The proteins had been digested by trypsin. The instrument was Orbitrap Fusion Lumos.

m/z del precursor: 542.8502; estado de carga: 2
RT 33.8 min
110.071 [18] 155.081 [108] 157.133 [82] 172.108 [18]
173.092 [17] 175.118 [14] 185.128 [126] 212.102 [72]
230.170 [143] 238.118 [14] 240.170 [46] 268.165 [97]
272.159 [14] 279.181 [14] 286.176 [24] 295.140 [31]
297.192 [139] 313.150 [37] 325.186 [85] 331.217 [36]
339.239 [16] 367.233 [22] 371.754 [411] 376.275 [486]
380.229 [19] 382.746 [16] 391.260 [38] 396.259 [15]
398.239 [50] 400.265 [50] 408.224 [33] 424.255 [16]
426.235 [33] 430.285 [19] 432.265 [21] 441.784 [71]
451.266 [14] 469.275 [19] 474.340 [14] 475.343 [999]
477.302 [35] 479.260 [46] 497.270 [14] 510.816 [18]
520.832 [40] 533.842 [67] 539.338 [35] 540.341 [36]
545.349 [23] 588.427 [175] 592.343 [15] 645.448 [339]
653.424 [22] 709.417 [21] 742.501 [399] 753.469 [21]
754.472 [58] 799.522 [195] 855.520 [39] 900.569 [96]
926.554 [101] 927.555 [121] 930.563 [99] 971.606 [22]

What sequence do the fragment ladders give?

The precursor, m/z 542.8502 with charge state 2+, has neutral mass 1083.686 Da.

The y series is read from the C-terminus and starts from water plus a proton (19.018):
y1 376.275: +357.257 = K(+229.16)
y2 475.343: +99.068 = V
y3 588.427: +113.084 = L/I
y4 645.448: +57.021 = G
y5 742.501: +97.053 = P
y6 799.522: +57.021 = G
y7 900.569: +101.047 = T
y8 971.606: +71.037 = A
Subtract the last y ion from the whole peptide (MH+): 113.09 = L/I

b fragments, read from the N-terminus, starting with one proton (1.007):
b2 185.128: +184.121 = a gap, perhaps A + L/I
b3 286.176: +101.048 = T
b 497.270: +211.094 = a gap, perhaps N + P
b 709.417: +212.147 = a gap, perhaps L/I + V
How far from the last b ion to MH+ minus water? 357.27 = K(+229.16)

Assigned peptide IATGPGIVK[TMT6plex], theoretical mass 1083.685 Da. The steps do not tell L from I, so the letters chosen there are not shown by the ladders.

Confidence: 99%
Assignments:
155.081: GP internal
157.133: a2
173.092: AT internal
185.128: b2
212.102: GPG internal
230.170: cleaved tag
268.165: b3-H2O
286.176: b3
313.150: TGPG internal
325.186: b4-H2O
367.233: PGIV internal
371.754: y5^2+
376.275: y1
400.265: y6^2+
441.784: y7-H2O^2+
469.275: a6
475.343: y2
477.302: y8-H2O^2+
479.260: b6-H2O
497.270: b6
533.842: parent-H2O^2+
588.427: y3
592.343: b7-H2O
645.448: y4
709.417: b8
742.501: y5
799.522: y6
900.569: y7
971.606: y8